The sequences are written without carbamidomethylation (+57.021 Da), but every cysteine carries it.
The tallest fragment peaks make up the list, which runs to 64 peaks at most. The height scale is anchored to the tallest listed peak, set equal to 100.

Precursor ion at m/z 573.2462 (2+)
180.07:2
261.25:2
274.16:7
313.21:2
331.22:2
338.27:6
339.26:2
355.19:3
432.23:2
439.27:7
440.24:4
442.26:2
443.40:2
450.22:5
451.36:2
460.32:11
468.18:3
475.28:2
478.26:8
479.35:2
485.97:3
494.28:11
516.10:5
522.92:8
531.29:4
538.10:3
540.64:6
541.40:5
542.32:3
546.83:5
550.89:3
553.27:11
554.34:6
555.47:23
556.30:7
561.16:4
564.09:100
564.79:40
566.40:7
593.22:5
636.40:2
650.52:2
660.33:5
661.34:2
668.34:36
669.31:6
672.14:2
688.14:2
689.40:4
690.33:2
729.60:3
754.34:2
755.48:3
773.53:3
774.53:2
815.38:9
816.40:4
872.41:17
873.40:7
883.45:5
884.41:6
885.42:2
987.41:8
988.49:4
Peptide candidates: {"TGDGFDNTYR": 0.99}
Modified residues: none
Chemical formula: C48H68N14O19
Theoretical neutral mass: 1144.4785 Da
Precursor mass error: -0.6 ppm
Bond coverage: 8 of 9
Identified fragments: y2+ = 338.27, y3+ = 439.27, y4+ = 553.27, y5+ = 668.34, y6+ = 815.38, y7+ = 872.41, y8+ = 987.41, y8++ = 494.28, y9++ = 522.92, b3+ = 274.16, b4+ = 331.22, b5+ = 478.26, b6+ = 593.22, b5-H2O+ = 460.32, a5+ = 450.22, precursor-H2O++ = 564.09, b5+ isotope = 479.35, y5+ isotope = 669.31, y6+ isotope = 816.40, y7+ isotope = 873.40, y8+ isotope = 988.49

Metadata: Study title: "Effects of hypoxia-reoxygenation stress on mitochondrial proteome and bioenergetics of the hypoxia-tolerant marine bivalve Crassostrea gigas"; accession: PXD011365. Sampled organism(s): Magallana gigas. Proteolysis was carried out with trypsin. Fragments were measured at unit resolution, so match them within 0.5 m/z.